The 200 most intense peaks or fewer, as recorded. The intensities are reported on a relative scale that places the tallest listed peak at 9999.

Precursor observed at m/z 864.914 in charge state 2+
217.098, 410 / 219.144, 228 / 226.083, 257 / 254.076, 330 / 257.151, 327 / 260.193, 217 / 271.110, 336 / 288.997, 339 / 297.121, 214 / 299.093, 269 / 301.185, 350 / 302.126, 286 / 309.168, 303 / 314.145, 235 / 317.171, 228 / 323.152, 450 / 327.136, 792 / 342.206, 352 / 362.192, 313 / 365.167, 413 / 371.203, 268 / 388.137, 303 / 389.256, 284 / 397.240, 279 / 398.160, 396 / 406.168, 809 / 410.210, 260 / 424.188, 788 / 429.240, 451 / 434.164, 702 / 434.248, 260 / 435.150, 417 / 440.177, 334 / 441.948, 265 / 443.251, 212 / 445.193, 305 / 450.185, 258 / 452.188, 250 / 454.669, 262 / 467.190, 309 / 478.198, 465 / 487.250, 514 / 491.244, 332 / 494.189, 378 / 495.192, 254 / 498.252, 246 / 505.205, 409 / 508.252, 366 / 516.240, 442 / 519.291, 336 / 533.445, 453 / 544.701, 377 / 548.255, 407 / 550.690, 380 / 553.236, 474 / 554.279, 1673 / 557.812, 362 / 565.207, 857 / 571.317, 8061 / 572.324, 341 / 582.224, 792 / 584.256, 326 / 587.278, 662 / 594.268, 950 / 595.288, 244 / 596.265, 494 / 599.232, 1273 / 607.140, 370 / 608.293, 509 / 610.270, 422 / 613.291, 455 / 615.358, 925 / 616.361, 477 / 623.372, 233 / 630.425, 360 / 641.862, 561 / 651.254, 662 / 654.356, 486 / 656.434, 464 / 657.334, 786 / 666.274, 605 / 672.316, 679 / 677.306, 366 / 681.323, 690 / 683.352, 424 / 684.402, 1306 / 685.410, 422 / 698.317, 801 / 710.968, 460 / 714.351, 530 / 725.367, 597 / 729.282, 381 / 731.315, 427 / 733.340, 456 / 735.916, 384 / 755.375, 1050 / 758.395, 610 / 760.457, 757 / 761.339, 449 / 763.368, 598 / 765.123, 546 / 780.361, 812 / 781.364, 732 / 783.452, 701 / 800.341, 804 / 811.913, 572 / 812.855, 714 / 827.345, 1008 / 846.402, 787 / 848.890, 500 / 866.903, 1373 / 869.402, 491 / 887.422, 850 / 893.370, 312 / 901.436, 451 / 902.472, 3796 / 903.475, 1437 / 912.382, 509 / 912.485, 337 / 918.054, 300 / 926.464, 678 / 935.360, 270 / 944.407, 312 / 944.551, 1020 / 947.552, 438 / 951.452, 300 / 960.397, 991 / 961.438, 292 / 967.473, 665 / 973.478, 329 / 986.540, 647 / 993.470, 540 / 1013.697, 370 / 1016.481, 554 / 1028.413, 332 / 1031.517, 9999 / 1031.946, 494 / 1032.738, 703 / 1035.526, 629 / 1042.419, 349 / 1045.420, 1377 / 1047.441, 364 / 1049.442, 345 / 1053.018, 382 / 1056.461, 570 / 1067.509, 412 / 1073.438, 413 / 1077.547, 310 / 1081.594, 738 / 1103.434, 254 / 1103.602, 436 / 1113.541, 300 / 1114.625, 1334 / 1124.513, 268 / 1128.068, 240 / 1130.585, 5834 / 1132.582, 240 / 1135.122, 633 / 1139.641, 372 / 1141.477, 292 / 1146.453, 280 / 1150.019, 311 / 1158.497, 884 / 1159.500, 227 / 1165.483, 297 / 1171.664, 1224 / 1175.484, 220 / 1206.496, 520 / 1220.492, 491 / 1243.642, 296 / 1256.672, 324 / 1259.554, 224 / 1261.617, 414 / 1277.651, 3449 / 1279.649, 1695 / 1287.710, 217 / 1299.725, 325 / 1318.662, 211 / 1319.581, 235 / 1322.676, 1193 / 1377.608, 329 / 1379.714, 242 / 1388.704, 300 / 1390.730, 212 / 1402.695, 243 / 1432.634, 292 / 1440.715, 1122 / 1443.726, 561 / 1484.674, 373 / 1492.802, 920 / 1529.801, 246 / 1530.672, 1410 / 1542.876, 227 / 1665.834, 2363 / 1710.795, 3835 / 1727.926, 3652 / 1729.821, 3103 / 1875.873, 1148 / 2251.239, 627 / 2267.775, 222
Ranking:
  NSSYFVEW(diox)IPNNVK (0.90)
Modified residues: dioxidation on W8
Molecular formula: C79H113N19O25
Matched intensity: 31%
Bond coverage: 7 of 13
Residues the ladder does not order: N1-S3, P10-K14
Matched peaks: 1031.517 -> y8; 571.317 -> y5; 1130.585 -> y9; 902.472 -> y7; 1277.651 -> y10; 903.475 -> y7 13C; 1045.420 -> b8; 684.402 -> y6; 1440.715 -> y11; 755.375 -> y12-18(2+); 827.345 -> b7; 1158.497 -> b9; 698.317 -> b6; 582.224 -> b5-17; 434.164 -> b4-18; 685.410 -> y6 13C; 435.150 -> b4-17; 572.324 -> y5 13C; 1028.413 -> b8-17; 1113.541 -> y9-17; 1141.477 -> b9-17; 410.210 -> internal-YFV; 1159.500 -> b9 13C

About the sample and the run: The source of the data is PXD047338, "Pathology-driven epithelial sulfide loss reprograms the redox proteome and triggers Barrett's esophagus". Sampled organism(s): Homo sapiens. Recorded for this sample: material: esophageal biopsy. Digest: trypsin. Acquired on timsTOF Pro 2.